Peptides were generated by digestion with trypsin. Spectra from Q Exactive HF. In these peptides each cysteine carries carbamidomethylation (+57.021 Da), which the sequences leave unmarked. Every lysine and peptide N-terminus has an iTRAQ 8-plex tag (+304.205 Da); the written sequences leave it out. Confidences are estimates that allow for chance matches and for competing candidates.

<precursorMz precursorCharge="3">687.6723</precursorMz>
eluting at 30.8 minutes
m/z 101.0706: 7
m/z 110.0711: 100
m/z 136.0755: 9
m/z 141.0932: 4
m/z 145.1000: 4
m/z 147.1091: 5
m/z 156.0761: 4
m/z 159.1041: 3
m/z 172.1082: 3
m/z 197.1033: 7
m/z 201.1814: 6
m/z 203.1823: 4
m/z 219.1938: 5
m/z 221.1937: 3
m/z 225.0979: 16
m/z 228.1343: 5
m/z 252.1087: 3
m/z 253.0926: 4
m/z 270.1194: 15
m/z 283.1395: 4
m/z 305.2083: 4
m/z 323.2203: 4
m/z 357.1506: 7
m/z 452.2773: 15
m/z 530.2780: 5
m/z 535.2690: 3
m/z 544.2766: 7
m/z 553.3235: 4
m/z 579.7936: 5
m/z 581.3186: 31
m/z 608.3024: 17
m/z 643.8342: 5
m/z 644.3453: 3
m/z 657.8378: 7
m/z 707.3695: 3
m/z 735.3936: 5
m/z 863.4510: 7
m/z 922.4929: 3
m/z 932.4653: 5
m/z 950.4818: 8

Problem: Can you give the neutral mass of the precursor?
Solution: That works out to 2059.995 Da: (m/z − 1.00728) × 3.

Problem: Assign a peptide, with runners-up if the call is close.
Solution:
1. FEPGQSHAGVVQYSHN 0.99

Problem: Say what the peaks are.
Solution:
ion	m/z
y2 +HN	270.1194
y3 +S	357.1506
b1 +F	452.2773
b2 +E	581.3186
b4 +PG	735.3936
b5 +Q	863.4510
b6 +S	950.4818
b7²⁺ +H	544.2766
b8²⁺ +A	579.7936
b9²⁺ +G	608.3024
b10²⁺ +V	657.8378
b11²⁺ +V	707.3695
y2-H2O	252.1087
y2-NH3	253.0926
b6-H2O	932.4653
b7-H2O²⁺	535.2690
a2	553.3235
a6	922.4929
internal SH-CO	197.1033
internal SH	225.0979
internal VQ	228.1343
internal PGQ	283.1395
imm(Q)	101.0706
imm(H)	110.0711
imm(Y)	136.0755
tag ion	305.2083

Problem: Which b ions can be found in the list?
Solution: b1, b2, b4, b5, b6, b7, b8, b9, b10 and b11.

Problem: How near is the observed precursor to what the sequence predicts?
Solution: The error is -3.3 ppm relative to the theoretical m/z of 687.6746.